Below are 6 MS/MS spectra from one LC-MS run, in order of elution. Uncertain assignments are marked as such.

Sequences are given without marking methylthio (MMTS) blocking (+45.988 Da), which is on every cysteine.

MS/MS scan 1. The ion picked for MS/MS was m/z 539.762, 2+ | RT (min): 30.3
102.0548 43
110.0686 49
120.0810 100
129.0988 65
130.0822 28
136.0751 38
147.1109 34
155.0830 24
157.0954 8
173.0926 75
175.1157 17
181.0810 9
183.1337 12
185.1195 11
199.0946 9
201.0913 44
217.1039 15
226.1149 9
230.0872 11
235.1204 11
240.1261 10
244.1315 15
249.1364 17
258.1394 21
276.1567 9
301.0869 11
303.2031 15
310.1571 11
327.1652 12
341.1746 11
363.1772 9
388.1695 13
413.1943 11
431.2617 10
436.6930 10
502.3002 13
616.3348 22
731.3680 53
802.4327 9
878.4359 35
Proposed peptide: AEFNDAQGVK (99%)
Molecular formula: C46H71N13O17; Theoretical neutral mass: 1077.5091 Da; Cleavages seen: 6 of 9; Observed mass: 1077.509 Da
Labelled peaks:
  120.08 imm. F
  173.09 a2+
  731.37 y7+
  102.05 imm. E
  878.44 y8+
  147.11 y1+
  303.20 y3+
  502.30 y5+
  431.26 y4+

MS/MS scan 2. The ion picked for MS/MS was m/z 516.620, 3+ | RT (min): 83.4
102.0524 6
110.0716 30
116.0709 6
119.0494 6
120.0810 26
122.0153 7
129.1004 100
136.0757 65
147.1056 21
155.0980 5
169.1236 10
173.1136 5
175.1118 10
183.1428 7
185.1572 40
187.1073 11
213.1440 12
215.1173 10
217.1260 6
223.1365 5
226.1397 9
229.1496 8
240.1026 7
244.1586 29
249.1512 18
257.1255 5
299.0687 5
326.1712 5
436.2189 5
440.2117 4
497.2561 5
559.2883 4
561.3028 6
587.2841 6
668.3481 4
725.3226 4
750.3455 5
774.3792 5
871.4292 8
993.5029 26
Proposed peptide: LVDVKPVENFYPK (90%)
Molecular formula: C74H114N16O20; Theoretical neutral mass: 1546.8395 Da; Cleavages seen: 3 of 12; Observed mass: 1546.838 Da
Labelled peaks:
  136.08 imm. Y
  993.50 y8+
  120.08 imm. F
  561.30 y9++
  587.28 internal PVENF
  750.35 internal PVENFY
  326.17 internal PVE
  497.26 y8++
  440.21 y7-NH3++
  668.35 y5+

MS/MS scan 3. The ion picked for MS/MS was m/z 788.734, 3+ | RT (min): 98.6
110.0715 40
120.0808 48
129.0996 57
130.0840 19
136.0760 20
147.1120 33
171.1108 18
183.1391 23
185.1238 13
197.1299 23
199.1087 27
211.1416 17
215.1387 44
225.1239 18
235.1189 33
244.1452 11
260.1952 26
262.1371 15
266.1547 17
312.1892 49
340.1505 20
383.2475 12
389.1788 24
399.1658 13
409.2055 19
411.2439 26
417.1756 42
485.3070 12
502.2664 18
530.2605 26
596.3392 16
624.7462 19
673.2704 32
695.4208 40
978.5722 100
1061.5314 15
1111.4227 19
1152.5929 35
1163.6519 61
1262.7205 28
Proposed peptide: ELDANLYQHKPFLEEYNLK (60%) / another sequence or form (40%)
Observed mass: 2363.180 Da
Labelled peaks:
  120.08 imm. F
  215.14 a2+
  110.07 imm. H
  1152.59 y9+
  147.11 y1+
  260.20 y2+
  136.08 imm. Y
  340.15 b3-H2O+
  130.08 y1-NH3+
  225.12 b2-H2O+
  1061.53 y17++

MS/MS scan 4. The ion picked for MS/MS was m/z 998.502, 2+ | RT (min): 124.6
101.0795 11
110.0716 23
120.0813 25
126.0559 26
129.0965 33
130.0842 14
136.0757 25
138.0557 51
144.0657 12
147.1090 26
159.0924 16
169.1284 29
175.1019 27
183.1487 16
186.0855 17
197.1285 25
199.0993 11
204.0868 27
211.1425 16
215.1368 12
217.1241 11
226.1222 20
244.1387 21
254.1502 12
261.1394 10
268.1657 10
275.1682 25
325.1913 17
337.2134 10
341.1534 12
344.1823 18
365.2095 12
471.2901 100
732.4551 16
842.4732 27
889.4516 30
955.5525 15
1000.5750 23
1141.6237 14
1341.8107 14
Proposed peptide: AMLTYM(+15.99)QWLSQGVPVGAK (80%) / AM(+15.99)LTYMQWLSQGVPVGAK (10%)
Too few site-determining ions to place the modification firmly.
Observed mass: 1994.989 Da
Labelled peaks (top candidate):
  471.29 y5+
  842.47 y9+
  136.08 imm. Y
  275.17 y3+
  159.09 imm. W
  955.55 y10+
  1141.62 y11+
  130.08 y1-NH3+
  254.15 internal GVP

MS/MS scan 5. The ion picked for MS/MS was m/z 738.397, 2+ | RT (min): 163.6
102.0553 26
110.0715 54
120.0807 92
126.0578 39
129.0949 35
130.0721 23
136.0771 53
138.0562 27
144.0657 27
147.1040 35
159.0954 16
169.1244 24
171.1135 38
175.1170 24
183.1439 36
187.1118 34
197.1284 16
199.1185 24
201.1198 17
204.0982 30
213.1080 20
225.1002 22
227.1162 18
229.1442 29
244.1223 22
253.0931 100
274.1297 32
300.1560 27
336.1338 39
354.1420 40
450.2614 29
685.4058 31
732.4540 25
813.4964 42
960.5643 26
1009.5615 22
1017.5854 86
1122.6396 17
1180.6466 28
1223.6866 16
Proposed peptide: DHTIFALIDGFVK (90%)
Molecular formula: C70H106N16O19; Theoretical neutral mass: 1474.7820 Da; Cleavages seen: 4 of 12; Observed mass: 1474.779 Da
Labelled peaks:
  253.09 b2+
  120.08 imm. F
  110.07 imm. H
  354.14 b3+
  336.13 b3-H2O+
  450.26 y4+
  225.10 a2+
  1009.56 y9+
  1122.64 y10+
  1223.69 y11+

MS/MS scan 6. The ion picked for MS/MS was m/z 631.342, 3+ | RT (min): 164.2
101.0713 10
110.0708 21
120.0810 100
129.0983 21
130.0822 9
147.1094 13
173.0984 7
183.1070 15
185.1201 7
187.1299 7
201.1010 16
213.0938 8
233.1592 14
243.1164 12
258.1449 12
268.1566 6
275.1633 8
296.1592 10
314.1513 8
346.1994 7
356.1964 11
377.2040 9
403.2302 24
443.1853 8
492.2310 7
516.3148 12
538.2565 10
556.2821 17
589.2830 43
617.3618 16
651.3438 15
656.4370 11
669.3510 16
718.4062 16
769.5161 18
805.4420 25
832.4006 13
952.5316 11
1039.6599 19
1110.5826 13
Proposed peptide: EAIQNIISAFSTTLGAQK (90%)
Molecular formula: C83H138N22O28; Theoretical neutral mass: 1891.0051 Da; Cleavages seen: 7 of 17; Observed mass: 1891.004 Da
Labelled peaks:
  120.08 imm. F
  805.44 y8+
  403.23 y4+
  617.36 y6+
  718.41 y7+
  669.35 b6+
  651.34 b6-H2O+
  1110.58 y11+
  258.14 y2-NH3+
  516.31 y5+
  101.07 imm. Q
  296.16 b3-H2O+
  538.26 b5-H2O+

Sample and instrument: In terms of species, the sample is from Campylobacter jejuni subsp. jejuni 81116. Conditions of this sample: strain: 81116; genome: CP000814; material: cells; extract: periplasmic proteins (osmotic shock, TCA precipitation); medium: BHI with 5% fetal bovine serum; time: 16-18 h; setting: microaerobic, 37 °C. Proteins were cut into peptides with trypsin. Recorded on Q Exactive.